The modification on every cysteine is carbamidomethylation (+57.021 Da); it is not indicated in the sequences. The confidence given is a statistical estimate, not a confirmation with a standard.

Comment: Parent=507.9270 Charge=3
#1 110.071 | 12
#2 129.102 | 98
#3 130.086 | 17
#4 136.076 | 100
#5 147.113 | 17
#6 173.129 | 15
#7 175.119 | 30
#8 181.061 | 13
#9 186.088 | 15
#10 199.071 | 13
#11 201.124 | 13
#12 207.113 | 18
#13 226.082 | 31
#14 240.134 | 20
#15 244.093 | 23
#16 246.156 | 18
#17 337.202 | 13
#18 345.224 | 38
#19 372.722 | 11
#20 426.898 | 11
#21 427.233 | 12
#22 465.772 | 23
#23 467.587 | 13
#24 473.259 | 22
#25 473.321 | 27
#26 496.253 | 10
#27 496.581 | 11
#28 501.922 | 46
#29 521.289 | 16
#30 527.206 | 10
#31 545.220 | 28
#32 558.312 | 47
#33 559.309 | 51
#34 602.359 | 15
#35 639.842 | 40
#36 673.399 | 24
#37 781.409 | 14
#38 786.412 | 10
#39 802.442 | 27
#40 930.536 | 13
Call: ENYGQKEAEKVAR
How sure: high, 99%
Elemental formula: C64H104N20O23
Error: +0.6 ppm
Intensity explained: 58%
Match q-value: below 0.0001
Taxon: Homo sapiens
Precursor neutral mass: 1520.759 Da
Order taken from the database: E1-N2, G4-Q5
Fragment annotation:
- imm(Y), 136.076
- y10^2+, 558.312
- parent-18^3+, 501.922
- y11^2+, 639.842
- y3, 345.224
- b2-18, 226.082
- y1, 175.119
- y7, 802.442
- y4, 473.321
- y6, 673.399
- y8^2+, 465.772
- b2, 244.093
- y2, 246.156
- y9-17^2+, 521.289
- GQ internal, 186.088
- y5, 602.359
- y6^2+, 337.202
- y8, 930.536
- y11^3+ isotope, 427.233
- y11^3+, 426.898

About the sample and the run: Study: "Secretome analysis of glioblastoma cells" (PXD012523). Sampled organism(s): Homo sapiens. Experimental condition: strain: LN308 glioblastoma cell line; material: conditioned medium (secretome); medium: serum-free DMEM; extract: ethanol-precipitated proteins, tryptic digest. Cleaved with trypsin. Note that the data were acquired on Q Exactive with HCD fragmentation.